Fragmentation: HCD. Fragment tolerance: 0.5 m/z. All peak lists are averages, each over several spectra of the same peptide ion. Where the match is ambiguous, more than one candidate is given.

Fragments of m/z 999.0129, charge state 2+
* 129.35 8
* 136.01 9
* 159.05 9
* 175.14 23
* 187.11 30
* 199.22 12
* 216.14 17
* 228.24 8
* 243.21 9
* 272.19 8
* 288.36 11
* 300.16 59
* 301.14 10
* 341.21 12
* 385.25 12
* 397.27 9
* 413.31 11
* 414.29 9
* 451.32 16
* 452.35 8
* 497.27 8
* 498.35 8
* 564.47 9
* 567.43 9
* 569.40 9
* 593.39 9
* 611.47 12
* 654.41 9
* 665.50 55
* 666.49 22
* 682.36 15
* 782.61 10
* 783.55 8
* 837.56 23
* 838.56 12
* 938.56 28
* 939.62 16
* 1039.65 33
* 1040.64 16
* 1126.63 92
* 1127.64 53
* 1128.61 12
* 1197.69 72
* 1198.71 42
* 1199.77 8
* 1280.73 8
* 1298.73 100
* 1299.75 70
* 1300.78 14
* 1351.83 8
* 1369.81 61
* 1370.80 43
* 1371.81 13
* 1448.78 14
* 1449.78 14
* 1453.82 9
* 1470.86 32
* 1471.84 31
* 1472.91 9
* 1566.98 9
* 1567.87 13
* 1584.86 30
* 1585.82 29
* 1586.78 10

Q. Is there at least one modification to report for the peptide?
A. None to report.

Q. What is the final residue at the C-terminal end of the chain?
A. R, that is, arginine.

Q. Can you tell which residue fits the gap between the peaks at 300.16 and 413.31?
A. They sit 113.15 apart, and that matches leucine or isoleucine (L/I) (residue mass 113.08).

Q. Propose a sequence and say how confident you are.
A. GELLNTATASTTGDTLYLR (confidence 99%)

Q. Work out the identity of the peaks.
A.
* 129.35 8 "?"
* 136.01 9 "imm(Y)"
* 159.05 9 "a2"
* 175.14 23 "y1"
* 187.11 30 "b2"
* 199.22 12 "?"
* 216.14 17 "?"
* 228.24 8 "?"
* 243.21 9 "?"
* 272.19 8 "a3"
* 288.36 11 "y2"
* 300.16 59 "b3"
* 301.14 10 "?"
* 341.21 12 "?"
* 385.25 12 "a4"
* 397.27 9 "?"
* 413.31 11 "b4"
* 414.29 9 "?"
* 451.32 16 "y3"
* 452.35 8 "?"
* 497.27 8 "?"
* 498.35 8 "?"
* 564.47 9 "y4"
* 567.43 9 "?"
* 569.40 9 "?"
* 593.39 9 "?"
* 611.47 12 "b6-NH3"
* 654.41 9 "?"
* 665.50 55 "y5"
* 666.49 22 "y5+i"
* 682.36 15 "b7-NH3"
* 782.61 10 "b8-H2O"
* 783.55 8 "?"
* 837.56 23 "y7"
* 838.56 12 "y7+i"
* 938.56 28 "y8"
* 939.62 16 "y8+i"
* 1039.65 33 "y9"
* 1040.64 16 "y9+i"
* 1126.63 92 "y10"
* 1127.64 53 "y10+i"
* 1128.61 12 "?"
* 1197.69 72 "y11"
* 1198.71 42 "y11+i"
* 1199.77 8 "?"
* 1280.73 8 "y12-H2O"
* 1298.73 100 "y12"
* 1299.75 70 "y12+i"
* 1300.78 14 "?"
* 1351.83 8 "y13-H2O"
* 1369.81 61 "y13"
* 1370.80 43 "y13+i"
* 1371.81 13 "?"
* 1448.78 14 "?"
* 1449.78 14 "?"
* 1453.82 9 "y14-NH3"
* 1470.86 32 "y14"
* 1471.84 31 "y14+i"
* 1472.91 9 "?"
* 1566.98 9 "?"
* 1567.87 13 "y15-NH3"
* 1584.86 30 "y15"
* 1585.82 29 "y15+i"
* 1586.78 10 "?"

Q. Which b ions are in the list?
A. b2, b3 and b4.